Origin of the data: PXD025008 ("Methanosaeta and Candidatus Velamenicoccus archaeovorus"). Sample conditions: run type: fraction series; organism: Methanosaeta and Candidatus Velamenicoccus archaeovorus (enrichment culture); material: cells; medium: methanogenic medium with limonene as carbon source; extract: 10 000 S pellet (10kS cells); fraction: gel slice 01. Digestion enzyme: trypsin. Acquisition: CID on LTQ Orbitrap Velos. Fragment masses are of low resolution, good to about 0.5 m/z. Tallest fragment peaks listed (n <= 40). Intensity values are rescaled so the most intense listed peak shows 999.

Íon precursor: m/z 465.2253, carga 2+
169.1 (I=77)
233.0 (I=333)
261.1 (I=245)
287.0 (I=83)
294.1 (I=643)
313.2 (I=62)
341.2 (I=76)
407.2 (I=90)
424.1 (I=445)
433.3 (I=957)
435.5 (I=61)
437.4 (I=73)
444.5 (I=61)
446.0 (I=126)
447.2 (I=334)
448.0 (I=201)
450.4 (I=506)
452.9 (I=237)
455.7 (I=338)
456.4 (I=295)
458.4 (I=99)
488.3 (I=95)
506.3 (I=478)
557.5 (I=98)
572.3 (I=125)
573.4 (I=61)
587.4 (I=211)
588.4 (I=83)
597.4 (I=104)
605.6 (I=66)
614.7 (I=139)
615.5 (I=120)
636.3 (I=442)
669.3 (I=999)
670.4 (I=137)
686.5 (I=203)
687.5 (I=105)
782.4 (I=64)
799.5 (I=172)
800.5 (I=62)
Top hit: M[+15.9949]IYPDFK 0.98
Modified residues: oxidation on M1
Backbone bonds with an ion: 4 of 6
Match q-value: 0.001
Precursor neutral mass: 928.436 Da
Order not shown by the fragments: P4-D5, F6-K7
Fragment matches: 233.0 = a2, 261.1 = b2, 294.1 = y2, 407.2 = b3-NH3, 424.1 = b3, 488.3 = y4-H2O, 506.3 = y4, 636.3 = b5, 669.3 = y5, 670.4 = y5 M+1, 782.4 = y6